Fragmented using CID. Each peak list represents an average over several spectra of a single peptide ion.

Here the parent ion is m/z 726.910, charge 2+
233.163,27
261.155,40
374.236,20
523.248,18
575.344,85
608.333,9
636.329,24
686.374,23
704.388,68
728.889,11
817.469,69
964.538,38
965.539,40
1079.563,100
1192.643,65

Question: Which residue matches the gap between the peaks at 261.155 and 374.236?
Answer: A gap of 113.081 fits leucine or isoleucine (L/I), residue mass 113.084.

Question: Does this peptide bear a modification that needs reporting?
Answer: No, none to report.

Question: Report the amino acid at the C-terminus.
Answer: That is lysine (K).

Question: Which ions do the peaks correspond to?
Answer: 233.163 a2, 261.155 b2, 374.236 b3, 575.344 y5, 608.333 a5, 636.329 b5, 686.374 y6-H2O, 704.388 y6, 817.469 y7, 964.538 y8, 965.539 y8 iso1, 1079.563 y9, 1192.643 y10

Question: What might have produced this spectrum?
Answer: FLIDFLEPFALK
Confidence: 0.99

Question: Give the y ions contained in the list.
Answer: y5, y6, y7, y8, y9 and y10.